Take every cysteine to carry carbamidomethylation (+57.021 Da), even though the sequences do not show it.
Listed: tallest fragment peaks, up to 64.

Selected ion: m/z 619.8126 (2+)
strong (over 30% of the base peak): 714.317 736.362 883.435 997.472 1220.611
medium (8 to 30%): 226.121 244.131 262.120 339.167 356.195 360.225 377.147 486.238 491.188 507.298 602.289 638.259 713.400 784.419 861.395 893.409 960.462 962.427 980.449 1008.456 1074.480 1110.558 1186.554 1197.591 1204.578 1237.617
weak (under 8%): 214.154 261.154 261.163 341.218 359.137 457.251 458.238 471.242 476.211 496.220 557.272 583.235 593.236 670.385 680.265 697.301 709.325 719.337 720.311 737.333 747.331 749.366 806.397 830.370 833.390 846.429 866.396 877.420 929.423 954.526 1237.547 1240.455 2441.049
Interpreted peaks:
214.154 a2
244.131 y2-NH3
261.154 y2
262.120 int. NF
339.167 b3-NH3
356.195 b3
360.225 y3
377.147 int. FND
476.211 int. NDFV
486.238 b4-NH3
491.188 int. NFND
507.298 y4
714.317 b6-H2O
719.337 y6-NH3
736.362 y6
861.395 b7-H2O
866.396 y7-NH3
883.435 y7
960.462 b8-H2O
980.449 y8-NH3
997.472 y8
1074.480 b9-H2O
1110.558 y9
Shortlist:
#1 QINFNDFVNK (99%)
Modifications: none
Formula: C56H83N15O17
Theoretical neutral mass: 1237.6091 Da
Error: +1.2 ppm
Share of listed intensity explained: 52%
Bond coverage: 7 of 9
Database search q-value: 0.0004
Precursor neutral mass: 1237.611 Da
Order not fixed by the main ion series: N5-D6, N9-K10

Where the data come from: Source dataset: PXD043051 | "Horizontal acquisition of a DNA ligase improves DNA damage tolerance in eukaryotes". Organism of origin: Adineta vaga. Soluble protein extraction by Dounce lysis, dialysis, FASP tryptic digestion, nanoUHPLC (C18 25 cm) on timsTOF Pro (Bruker) nanoLC-MS/MS. The sample: material: whole animal soluble protein extract. The proteins were cleaved with trypsin. Instrument used: timsTOF Pro.